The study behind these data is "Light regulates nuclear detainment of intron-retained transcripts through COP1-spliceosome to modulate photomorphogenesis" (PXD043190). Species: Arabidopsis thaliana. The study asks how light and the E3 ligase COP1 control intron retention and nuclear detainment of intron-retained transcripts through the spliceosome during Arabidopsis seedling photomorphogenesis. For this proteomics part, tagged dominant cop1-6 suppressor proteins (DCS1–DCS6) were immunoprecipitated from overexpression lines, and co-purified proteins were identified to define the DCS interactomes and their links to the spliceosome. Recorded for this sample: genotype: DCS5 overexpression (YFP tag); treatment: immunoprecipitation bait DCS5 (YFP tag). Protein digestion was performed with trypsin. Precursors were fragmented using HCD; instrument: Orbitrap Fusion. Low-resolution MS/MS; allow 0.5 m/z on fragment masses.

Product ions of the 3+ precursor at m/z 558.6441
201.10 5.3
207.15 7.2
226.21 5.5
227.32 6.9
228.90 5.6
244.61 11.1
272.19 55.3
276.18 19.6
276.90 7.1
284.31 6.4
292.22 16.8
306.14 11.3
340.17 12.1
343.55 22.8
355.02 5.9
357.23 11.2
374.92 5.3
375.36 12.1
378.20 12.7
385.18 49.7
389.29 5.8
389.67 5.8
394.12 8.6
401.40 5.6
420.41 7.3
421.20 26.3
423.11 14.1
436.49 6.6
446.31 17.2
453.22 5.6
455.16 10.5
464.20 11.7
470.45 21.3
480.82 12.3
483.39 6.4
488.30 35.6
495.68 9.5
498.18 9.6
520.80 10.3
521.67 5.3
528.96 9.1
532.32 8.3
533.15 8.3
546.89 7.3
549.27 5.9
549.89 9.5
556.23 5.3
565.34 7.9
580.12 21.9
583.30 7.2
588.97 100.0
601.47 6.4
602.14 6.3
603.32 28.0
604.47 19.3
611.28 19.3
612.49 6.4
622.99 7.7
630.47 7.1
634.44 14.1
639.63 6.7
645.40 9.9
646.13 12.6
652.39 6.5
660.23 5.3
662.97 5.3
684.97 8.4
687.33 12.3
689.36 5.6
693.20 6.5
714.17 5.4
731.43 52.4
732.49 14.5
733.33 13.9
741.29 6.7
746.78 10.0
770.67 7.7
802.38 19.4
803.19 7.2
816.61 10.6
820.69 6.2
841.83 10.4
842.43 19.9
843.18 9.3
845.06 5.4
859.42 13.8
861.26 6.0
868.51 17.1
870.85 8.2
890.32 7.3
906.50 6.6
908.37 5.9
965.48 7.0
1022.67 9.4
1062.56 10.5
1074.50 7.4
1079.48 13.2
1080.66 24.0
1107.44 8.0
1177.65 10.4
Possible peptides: {"TGLLLPGYQQDLVTR": "high"}
Elemental formula: C75H124N20O23
Error: -2.6 ppm
Explained intensity: 37%
Bond coverage: 11 of 14
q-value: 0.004
Order not shown by the fragments: T1-L3, T14-R15
Ions assigned: 244.61 y(4)^2+, 272.19 b(3), 276.18 y(2), 357.23 y(3)-18 or a(4), 375.36 y(3), 385.18 b(4), 488.30 y(4), 498.18 b(5), 588.97 y(10)^2+, 603.32 y(5), 645.40 y(11)^2+, 652.39 b(7), 731.43 y(6), 732.49 y(6) iso1, 842.43 y(7)-17, 859.42 y(7), 1079.48 y(9)